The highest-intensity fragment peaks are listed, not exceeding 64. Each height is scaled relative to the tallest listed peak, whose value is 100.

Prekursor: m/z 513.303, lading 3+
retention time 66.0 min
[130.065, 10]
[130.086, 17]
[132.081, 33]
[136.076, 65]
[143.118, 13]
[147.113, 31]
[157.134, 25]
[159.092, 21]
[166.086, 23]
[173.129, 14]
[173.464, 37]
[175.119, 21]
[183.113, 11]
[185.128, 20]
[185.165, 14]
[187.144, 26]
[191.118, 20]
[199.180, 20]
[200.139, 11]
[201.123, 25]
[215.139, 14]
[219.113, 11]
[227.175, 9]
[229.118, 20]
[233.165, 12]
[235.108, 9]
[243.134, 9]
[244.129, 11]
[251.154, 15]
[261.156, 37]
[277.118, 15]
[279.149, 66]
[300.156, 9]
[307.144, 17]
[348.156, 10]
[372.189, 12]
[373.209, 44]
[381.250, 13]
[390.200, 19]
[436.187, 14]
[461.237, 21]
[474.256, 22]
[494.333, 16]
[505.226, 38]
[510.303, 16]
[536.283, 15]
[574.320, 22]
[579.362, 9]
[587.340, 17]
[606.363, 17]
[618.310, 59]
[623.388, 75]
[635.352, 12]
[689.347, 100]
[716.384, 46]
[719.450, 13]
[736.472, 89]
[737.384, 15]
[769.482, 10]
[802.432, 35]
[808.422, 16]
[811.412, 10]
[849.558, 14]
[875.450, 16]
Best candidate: KNPLGLLIALDENK, probability 99%
Modifications: none | Formula: C69H120N18O21 | Calculated monoisotopic mass: 1536.8875 Da | Intensity explained: 41% | Bond coverage: 9 of 13 | Measured neutral mass: 1536.887 Da
Fragment matches: 130.086: y1-NH3; 147.113: y1; 244.129: y2-NH3; 261.156: y2; 300.156: int ALD; 372.189: y3-H2O; 381.250: int PLGL; 390.200: y3; 494.333: int PLGLL; 505.226: y4; 510.303: b5; 606.363: b6-NH3; 618.310: y5; 623.388: b6; 689.347: y6; 719.450: b7-NH3; 736.472: b7; 802.432: y7; 849.558: b8

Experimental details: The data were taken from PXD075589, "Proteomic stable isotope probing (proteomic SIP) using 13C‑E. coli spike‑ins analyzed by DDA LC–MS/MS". Conditions of this sample: organism: mouse gut microbiome with Escherichia coli spike-in; material: feces peptides spiked with E. coli peptides; treatment: 13C-labeled E. coli peptide spike-in; dose: 2 atom% 13C. Protease for the digest: trypsin. Spectra were recorded on Orbitrap Fusion using HCD fragmentation.